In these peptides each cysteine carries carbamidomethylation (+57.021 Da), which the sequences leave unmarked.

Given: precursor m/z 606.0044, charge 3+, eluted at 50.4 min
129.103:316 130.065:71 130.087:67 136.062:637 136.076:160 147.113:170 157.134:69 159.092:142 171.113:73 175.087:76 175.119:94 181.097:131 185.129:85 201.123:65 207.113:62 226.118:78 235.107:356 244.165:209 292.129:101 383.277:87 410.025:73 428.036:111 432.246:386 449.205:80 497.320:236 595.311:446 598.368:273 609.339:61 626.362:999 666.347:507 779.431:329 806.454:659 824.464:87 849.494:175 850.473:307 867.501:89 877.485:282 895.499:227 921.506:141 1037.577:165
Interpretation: RIINEPTAAALAYGLDK (near certain)
Monoisotopic mass: 1814.9890 Da
Explained intensity: 79%
Observed mass: 1814.991 Da
Order not shown by the fragments: R1-I3, P6-T7, G14-D16
Ion assignments: 129.10 [y(1)-18]; 130.09 [y(1)-17]; 136.08 [Imm-Y]; 147.11 [y(1)]; 157.13 [internal-AL-28]; 171.11 [internal-GL]; 185.13 [internal-AL]; 207.11 [internal-AY-28]; 235.11 [internal-AY]; 292.13 [internal-AYG]; 383.28 [b(3)]; 432.25 [y(4)]; 449.21 [internal-YGLD]; 497.32 [b(4)]; 595.31 [y(5)]; 598.37 [a(5)]; 609.34 [b(5)-17]; 626.36 [b(5)]; 666.35 [y(6)]; 779.43 [y(7)]; 806.45 [b(7)-18]; 824.46 [b(7)]; 850.47 [y(8)]; 867.50 [a(8)]; 877.49 [b(8)-18]; 895.50 [b(8)]; 921.51 [y(9)]; 1037.58 [b(10)]

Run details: Runs appear to be phosphoproteomic analyses (HAMMOC phosphopeptide enrichment) of Klebsiella pneumoniae and a magA-related sample. Protein digestion was performed with trypsin.